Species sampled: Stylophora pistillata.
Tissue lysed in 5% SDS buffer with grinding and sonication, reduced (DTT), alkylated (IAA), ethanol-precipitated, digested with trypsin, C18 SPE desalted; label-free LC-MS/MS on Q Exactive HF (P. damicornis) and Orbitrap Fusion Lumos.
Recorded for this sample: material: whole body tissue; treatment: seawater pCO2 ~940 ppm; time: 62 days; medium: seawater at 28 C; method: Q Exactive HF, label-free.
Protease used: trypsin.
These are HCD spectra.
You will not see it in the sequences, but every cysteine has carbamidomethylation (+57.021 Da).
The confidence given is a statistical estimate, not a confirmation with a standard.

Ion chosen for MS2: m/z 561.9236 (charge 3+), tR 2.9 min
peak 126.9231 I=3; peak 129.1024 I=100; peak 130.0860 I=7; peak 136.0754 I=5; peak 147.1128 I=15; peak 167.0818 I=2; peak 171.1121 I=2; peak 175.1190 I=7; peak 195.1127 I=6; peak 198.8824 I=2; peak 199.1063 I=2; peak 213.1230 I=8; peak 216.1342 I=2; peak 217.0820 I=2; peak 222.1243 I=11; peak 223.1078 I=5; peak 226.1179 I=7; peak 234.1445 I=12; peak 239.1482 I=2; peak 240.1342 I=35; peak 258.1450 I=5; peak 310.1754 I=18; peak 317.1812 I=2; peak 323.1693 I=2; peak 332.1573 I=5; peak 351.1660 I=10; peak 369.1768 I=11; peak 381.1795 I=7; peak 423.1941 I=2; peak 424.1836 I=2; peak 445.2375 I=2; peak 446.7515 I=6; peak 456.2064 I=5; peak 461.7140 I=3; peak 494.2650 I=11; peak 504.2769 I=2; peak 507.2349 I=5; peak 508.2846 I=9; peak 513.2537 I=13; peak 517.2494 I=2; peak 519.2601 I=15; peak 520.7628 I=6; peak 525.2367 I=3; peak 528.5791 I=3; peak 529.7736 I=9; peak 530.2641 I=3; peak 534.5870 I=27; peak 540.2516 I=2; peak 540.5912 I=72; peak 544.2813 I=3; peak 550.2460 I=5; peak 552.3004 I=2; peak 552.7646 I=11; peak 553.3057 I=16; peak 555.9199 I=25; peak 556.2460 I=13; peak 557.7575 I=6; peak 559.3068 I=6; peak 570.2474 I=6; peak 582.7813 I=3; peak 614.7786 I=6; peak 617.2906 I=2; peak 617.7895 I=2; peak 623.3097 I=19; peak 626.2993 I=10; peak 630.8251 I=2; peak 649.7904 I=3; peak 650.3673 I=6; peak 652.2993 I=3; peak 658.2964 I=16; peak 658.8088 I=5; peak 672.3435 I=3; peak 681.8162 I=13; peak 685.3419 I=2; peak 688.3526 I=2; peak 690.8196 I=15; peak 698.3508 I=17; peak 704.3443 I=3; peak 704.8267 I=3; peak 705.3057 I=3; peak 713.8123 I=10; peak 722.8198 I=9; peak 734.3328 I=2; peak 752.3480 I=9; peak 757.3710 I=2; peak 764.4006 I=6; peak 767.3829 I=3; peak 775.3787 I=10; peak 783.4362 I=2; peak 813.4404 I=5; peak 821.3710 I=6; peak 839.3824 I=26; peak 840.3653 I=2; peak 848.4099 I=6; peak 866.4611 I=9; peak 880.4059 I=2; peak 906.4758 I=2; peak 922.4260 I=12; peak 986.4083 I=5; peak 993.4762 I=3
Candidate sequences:
* [Gln->pyro-Glu]-QKESNKM[Oxidation]SEELM[Oxidation]SK (very strong, 99%)
Error: -0.1 ppm
Explained intensity: 62%
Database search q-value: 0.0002
Source protein: Reticulocyte-binding protein 2-like a (AWC38_SpisGene16895, A0A2B4RPI5)
Position in protein: 294-307
Species: Stylophora pistillata
Precursor neutral mass: 1682.749 Da
Order not fixed by the main ion series: Q1-K2
Peak labels: y1-18 at 129.1024, y1-17 at 130.0860, y1 at 147.1128, y2-18 at 216.1342, b2-18 at 222.1243, b2-17 at 223.1078, y2 at 234.1445, b2 at 240.1342, y3-64 at 317.1812, b3-18 at 351.1660, b3 at 369.1768, y3 at 381.1795, b7^2 at 423.1941, b4 at 456.2064, y4 at 494.2650, parent-64^3 at 540.5912, parent-18^3 at 555.9199, parent-17^3 at 556.2460, y9^2 at 557.7575, y5-64 at 559.3068, b5 at 570.2474, y10-64^2 at 582.7813, y10^2 at 614.7786, y5 at 623.3097, y11-64^2 at 626.2993, y11-17^2 at 649.7904, b11^2 at 652.2993, y11^2 at 658.2964, y6-64 at 688.3526, y12-64^2 at 690.8196, b6 at 698.3508, y12-18^2 at 713.8123, y12^2 at 722.8198, y6-18 at 734.3328, y6 at 752.3480, y7-64 at 775.3787, y7-18 at 821.3710, y7 at 839.3824, y8 at 986.4083